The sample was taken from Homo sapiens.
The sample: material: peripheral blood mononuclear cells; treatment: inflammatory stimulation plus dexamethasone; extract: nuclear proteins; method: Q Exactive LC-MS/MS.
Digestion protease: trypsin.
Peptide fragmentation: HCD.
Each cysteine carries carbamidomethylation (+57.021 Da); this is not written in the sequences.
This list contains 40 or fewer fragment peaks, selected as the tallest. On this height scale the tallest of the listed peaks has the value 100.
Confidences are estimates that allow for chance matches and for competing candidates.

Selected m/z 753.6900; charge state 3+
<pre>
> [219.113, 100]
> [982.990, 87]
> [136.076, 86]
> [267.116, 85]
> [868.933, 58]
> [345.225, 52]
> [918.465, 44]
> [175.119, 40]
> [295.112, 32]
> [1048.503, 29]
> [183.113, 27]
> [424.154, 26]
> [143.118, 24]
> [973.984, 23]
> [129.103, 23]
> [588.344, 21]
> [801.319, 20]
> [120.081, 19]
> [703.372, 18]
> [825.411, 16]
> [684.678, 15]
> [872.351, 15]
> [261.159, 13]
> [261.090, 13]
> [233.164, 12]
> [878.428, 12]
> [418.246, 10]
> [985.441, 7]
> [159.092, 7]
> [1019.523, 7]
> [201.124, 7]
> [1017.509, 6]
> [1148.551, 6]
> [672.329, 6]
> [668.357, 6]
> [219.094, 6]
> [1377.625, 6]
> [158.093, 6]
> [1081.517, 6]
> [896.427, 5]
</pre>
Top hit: YMEVSGNLRDLYDDKDGLR (prob. 0.90)
Error: -6.9 ppm
From protein: Splicing factor 3A subunit 3 (SF3A3, Q12874)
Taxon: Homo sapiens
Precursor neutral mass: 2258.048 Da
Order taken from the database: G6-D13, K15-D16, G17-L18
Ions assigned:
<pre>
> [219.113, 100] = ?
> [982.990, 87] = y17++
> [136.076, 86] = imm Y
> [267.116, 85] = a2
> [868.933, 58] = y15++
> [345.225, 52] = y3
> [918.465, 44] = y16++
> [175.119, 40] = y1
> [295.112, 32] = b2
> [1048.503, 29] = y18++
> [183.113, 27] = ?
> [424.154, 26] = b3
> [143.118, 24] = ?
> [973.984, 23] = y17-H2O++
> [129.103, 23] = ?
> [588.344, 21] = y5
> [801.319, 20] = ?
> [120.081, 19] = ?
> [703.372, 18] = y6
> [825.411, 16] = y14++
> [684.678, 15] = ?
> [872.351, 15] = ?
> [261.159, 13] = ?
> [261.090, 13] = internal ME
> [233.164, 12] = ?
> [878.428, 12] = ?
> [418.246, 10] = ?
> [985.441, 7] = ?
> [159.092, 7] = ?
> [1019.523, 7] = ?
> [201.124, 7] = ?
> [1017.509, 6] = ?
> [1148.551, 6] = ?
> [672.329, 6] = ?
> [668.357, 6] = ?
> [219.094, 6] = ?
> [1377.625, 6] = ?
> [158.093, 6] = y1-NH3
> [1081.517, 6] = ?
> [896.427, 5] = ?
</pre>